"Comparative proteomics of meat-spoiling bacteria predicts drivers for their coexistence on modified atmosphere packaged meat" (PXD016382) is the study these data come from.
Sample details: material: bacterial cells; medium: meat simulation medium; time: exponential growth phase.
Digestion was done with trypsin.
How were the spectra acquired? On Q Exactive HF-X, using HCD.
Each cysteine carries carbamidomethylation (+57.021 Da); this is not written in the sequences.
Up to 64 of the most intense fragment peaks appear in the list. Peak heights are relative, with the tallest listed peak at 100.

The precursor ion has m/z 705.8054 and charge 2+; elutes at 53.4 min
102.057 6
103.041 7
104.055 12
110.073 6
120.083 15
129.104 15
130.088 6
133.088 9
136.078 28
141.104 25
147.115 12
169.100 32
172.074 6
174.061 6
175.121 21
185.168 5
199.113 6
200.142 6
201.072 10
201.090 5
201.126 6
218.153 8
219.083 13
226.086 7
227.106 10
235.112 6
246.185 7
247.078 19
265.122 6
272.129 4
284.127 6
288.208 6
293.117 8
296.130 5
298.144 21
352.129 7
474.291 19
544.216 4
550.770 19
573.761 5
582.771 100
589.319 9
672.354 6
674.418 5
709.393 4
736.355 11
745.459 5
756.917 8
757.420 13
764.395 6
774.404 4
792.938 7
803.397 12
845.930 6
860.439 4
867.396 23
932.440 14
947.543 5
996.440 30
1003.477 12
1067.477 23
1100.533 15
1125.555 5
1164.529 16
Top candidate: MDPAEMM[+15.9949]DWIR
Probability: 95%
Molecular formula: C59H91N15O19S3 | Theoretical neutral mass: 1409.5778 Da | Matched intensity: 63% | Backbone bonds with an ion: 9 of 10 | Stretches of unproven order: M1-D2
Matched peaks:
582.771	y9^2
169.100	PA internal
996.440	y7
141.104	PA-CO internal
867.396	y6
1067.477	y8
175.121	y1
298.144	PAE internal
550.770	y9-CH4SO^2
474.291	y3
247.078	b2
1164.529	y9
1100.533	y9-CH4SO
932.440	y7-CH4SO
219.083	a2
104.055	immonium M
1003.477	y8-CH4SO
803.397	y6-CH4SO
736.355	y5
589.319	y4
288.208	y2
672.354	y5-CH4SO
284.127	DPA internal
102.057	immonium E
573.761	y9-H2O^2
201.090	AE internal
544.216	b5